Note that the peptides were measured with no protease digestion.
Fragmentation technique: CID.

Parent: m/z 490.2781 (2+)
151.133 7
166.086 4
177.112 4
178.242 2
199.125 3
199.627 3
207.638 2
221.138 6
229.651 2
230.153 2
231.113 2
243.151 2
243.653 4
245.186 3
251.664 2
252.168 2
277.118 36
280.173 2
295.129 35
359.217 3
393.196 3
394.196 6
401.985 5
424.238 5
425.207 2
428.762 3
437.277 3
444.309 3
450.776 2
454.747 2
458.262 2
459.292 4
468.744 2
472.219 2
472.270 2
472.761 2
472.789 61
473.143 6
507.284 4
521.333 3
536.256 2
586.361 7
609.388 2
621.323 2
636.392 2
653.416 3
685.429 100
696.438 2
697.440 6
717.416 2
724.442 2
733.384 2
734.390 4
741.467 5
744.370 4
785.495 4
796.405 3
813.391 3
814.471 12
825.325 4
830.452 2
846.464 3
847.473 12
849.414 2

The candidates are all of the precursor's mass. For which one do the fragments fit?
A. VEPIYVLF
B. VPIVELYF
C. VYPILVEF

Choice C, VYPILVEF.

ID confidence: 99%
Fragment matches:
166.086	y1
295.129	y2
394.196	y3
507.284	y4
717.416	y6
586.361	b5
685.429	b6
814.471	b7
277.118	y2-H2O